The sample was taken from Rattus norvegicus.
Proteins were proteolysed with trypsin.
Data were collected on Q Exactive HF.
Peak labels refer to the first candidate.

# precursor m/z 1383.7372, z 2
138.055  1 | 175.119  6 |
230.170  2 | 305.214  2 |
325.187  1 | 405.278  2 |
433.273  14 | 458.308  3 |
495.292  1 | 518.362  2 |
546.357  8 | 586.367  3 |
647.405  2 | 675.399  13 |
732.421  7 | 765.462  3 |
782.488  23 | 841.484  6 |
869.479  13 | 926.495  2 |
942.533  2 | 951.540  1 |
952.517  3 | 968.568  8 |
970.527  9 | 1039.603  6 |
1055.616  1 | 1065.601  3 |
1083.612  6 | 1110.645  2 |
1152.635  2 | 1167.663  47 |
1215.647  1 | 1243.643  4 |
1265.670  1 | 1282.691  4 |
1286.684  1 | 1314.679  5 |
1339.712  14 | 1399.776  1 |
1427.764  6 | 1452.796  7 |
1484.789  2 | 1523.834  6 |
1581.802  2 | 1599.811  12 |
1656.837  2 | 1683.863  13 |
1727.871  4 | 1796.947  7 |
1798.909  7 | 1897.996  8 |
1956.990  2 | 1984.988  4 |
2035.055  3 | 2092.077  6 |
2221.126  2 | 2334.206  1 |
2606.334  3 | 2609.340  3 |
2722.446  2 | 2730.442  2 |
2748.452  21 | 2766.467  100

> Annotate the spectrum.
2766.47 parent; 1167.66 y(11); 782.49 y(7); 433.27 b(1); 1339.71 y(13); 1683.86 y(16); 675.40 b(3); 869.48 b(5); 1599.81 b(12); 970.53 b(6); 1898.00 y(18); 968.57 y(8); 546.36 b(2); 732.42 b(4); 1452.80 y(14); 1796.95 y(17); 1798.91 b(15); 1523.83 y(15); 1083.61 b(7); 175.12 y(1); 841.48 a(5); 1427.76 b(10); 1039.60 y(9); 2092.08 y(20); 1314.68 b(9); 1243.64 b(8); 1984.99 b(16); 1727.87 b(14); 1282.69 y(12); 1065.60 b(7)-H2O; 765.46 y(7)-NH3; 458.31 y(4); 952.52 b(6)-H2O; 586.37 y(5); 2035.06 y(19); 405.28 a(1); 518.36 a(2); 2221.13 y(21); 942.53 a(6); 1956.99 a(16); 1110.65 y(10); 647.41 a(3); 1656.84 b(13); 1484.79 b(11); 305.21 tag ion; 1581.80 b(12)-H2O; 1055.62 a(7); 1265.67 y(12)-NH3; 1215.65 a(8); 2334.21 y(22); 495.29 int PVQGL; 325.19 int PVQ; 951.54 y(8)-NH3; 1286.68 a(9); 1399.78 a(10)

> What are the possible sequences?
[TMTpro]-QIEGHTIC[Carbamidomethyl]ALGDGAAWPVQGLIR
Confidence: 0.99

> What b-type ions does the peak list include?
b1, b2, b3, b4, b5, b6, b7, b8, b9, b10, b11, b12, b13, b14, b15 and b16.

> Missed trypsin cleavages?
No missed cleavages.

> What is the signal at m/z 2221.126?
At m/z 2221.126: y(21), corresponding to the last 21 residues (EGHTICALGDGAAWPVQGLIR), charge 1+.